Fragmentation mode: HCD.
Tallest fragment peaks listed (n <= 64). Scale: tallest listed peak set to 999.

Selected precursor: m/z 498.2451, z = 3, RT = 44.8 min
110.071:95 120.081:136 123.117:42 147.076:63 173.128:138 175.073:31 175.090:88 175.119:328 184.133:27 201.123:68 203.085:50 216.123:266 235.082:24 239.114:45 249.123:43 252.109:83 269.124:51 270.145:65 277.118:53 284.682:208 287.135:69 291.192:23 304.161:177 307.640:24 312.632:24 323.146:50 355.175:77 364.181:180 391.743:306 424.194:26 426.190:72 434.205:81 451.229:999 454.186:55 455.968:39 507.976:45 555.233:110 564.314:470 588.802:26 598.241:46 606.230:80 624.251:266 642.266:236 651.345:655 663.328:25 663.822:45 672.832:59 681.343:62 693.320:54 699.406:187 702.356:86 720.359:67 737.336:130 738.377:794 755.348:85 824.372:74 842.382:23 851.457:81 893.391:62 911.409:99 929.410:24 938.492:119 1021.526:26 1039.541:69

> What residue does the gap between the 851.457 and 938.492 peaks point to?
The interval measures 87.035 and matches serine (S), residue mass 87.032.

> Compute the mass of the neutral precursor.
1491.713 Da. Working: subtract the proton mass 1.00728 from the m/z, then multiply by 3.

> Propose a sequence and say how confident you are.
MANHTSISSLFER, probability 99%

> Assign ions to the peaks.
110.07,H immonium
120.08,F immonium
147.08,internal SS-CO
173.13,internal SI-CO
175.07,internal SS
175.09,a2
175.12,y1
201.12,internal SI
203.09,b2
239.11,internal HT
249.12,internal FE-CO
252.11,internal NH
277.12,internal FE
287.14,y2-NH3
304.16,y2
312.63,b6-H2O²⁺
323.15,internal ANH
424.19,internal ANHT
426.19,a4
434.21,y3-NH3
451.23,y3
454.19,b4
555.23,b5
564.31,y4
588.80,y10²⁺
624.25,b6-H2O
642.27,b6
651.35,y5
672.83,y12-NH3²⁺
681.34,y12²⁺
737.34,b7-H2O
738.38,y6
755.35,b7
824.37,b8-H2O
842.38,b8
851.46,y7
911.41,b9-H2O
929.41,b9
938.49,y8
1021.53,y9-H2O
1039.54,y9

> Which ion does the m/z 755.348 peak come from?
The identity of the m/z 755.348 peak is b7: the first 7 residues (MANHTSI), charge 1+.

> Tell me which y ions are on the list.
y1, y2, y3, y4, y5, y6, y7, y8, y9, y10 and y12.

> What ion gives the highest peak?
It is y3 at m/z 451.229: the last 3 residues (FER), charge 1+.

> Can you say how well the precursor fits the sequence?
The error is -0.4 ppm, given a calculated m/z of 498.2453.